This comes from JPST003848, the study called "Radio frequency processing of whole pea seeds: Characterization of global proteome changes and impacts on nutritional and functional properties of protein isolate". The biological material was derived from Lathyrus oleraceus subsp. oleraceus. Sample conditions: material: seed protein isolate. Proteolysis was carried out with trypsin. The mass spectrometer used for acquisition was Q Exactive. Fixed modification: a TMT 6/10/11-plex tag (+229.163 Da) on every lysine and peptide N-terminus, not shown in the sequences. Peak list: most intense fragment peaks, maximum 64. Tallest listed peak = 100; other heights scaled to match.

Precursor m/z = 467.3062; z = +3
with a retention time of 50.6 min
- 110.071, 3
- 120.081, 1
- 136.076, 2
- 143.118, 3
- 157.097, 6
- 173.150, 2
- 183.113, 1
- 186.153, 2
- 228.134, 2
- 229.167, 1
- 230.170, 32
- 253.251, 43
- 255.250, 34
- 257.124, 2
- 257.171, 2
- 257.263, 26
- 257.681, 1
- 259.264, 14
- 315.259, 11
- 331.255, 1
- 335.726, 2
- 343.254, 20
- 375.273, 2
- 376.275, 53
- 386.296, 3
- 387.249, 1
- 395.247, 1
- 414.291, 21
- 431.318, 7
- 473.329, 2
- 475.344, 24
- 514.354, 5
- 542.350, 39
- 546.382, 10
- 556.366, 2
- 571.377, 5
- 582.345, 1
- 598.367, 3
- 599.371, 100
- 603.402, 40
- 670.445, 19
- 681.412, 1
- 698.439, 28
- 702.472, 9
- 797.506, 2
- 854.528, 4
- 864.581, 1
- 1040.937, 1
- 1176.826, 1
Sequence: IAQGVVGAVK
Posterior probability: 99%
Explained intensity: 73%; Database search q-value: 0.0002; Protein match: Inosine-5'-monophosphate dehydrogenase (KIW84_032991, A0A9D4XX99); Location: 427-436; Protein's organism: Pisum sativum; Observed mass: 1398.897 Da; Residues whose order the peaks leave open: none
Peak annotations:
- 110.071, 3 = unknown
- 120.081, 1 = unknown
- 136.076, 2 = unknown
- 143.118, 3 = unknown
- 157.097, 6 = int. GV
- 173.150, 2 = unknown
- 183.113, 1 = unknown
- 186.153, 2 = unknown
- 228.134, 2 = int. VGA
- 229.167, 1 = unknown
- 230.170, 32 = cleaved tag
- 253.251, 43 = unknown
- 255.250, 34 = unknown
- 257.124, 2 = int. AQG
- 257.171, 2 = unknown
- 257.263, 26 = unknown
- 257.681, 1 = unknown
- 259.264, 14 = unknown
- 315.259, 11 = a1
- 331.255, 1 = unknown
- 335.726, 2 = unknown
- 343.254, 20 = b1
- 375.273, 2 = unknown
- 376.275, 53 = y1
- 386.296, 3 = a2
- 387.249, 1 = unknown
- 395.247, 1 = unknown
- 414.291, 21 = b2
- 431.318, 7 = unknown
- 473.329, 2 = unknown
- 475.344, 24 = y2
- 514.354, 5 = a3
- 542.350, 39 = b3
- 546.382, 10 = y3
- 556.366, 2 = unknown
- 571.377, 5 = a4
- 582.345, 1 = b4-NH3
- 598.367, 3 = unknown
- 599.371, 100 = b4
- 603.402, 40 = y4
- 670.445, 19 = a5
- 681.412, 1 = b5-NH3
- 698.439, 28 = b5
- 702.472, 9 = y5
- 797.506, 2 = b6
- 854.528, 4 = b7
- 864.581, 1 = unknown
- 1040.937, 1 = unknown
- 1176.826, 1 = unknown